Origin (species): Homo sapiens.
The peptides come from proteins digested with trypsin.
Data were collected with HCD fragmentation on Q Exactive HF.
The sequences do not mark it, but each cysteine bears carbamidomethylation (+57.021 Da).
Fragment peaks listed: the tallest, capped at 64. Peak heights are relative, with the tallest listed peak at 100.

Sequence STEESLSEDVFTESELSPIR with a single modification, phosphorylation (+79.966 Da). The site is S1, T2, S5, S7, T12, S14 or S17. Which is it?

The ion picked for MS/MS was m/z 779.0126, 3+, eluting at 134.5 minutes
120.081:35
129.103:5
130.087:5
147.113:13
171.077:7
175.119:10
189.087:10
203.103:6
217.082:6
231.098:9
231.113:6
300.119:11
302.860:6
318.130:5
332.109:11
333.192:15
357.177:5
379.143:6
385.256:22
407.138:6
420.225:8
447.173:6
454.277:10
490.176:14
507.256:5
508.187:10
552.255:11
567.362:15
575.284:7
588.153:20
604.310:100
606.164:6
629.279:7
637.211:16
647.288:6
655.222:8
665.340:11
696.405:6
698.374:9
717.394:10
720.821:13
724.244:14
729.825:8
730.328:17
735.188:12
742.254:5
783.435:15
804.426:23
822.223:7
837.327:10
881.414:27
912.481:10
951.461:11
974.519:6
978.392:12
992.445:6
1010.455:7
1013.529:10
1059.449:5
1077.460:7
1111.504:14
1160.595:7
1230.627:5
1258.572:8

The site that agrees with y4 at 552.255 and y5 at 665.340 is S17 and not S14. Take y4 at 552.255, y5 at 665.340 and y7 at 881.414: this evidence fits S17 and not T12. The observation of y7 at 881.414, b9 at 978.392 and y9 at 1111.504 is consistent with S17 and inconsistent with S7. The site turns out to be S17: STEESLSEDVFTESELS[Phospho]PIR.

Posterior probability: 99%
Annotated peaks: F immonium (120.081); b2-18 (171.077); y1 (175.119); b2 (189.087); internal TE-28 (203.103); internal ES (217.082); internal TE (231.098); b3-18 (300.119); b3 (318.130); internal SED (332.109); y3 (385.256); b4 (447.173); y4-98 (454.277); y4 (552.255); y5-98 (567.362); b6-18 (629.279); b6 (647.288); y5 (665.340); y6-98 (696.405); y7-98 (783.435); y7 (881.414); y8-98 (912.481); b9 (978.392); y8-18 (992.445); y8 (1010.455); y9-98 (1013.529); b10-18 (1059.449); b10 (1077.460); y9 (1111.504); y10-98 (1160.595); y10 (1258.572)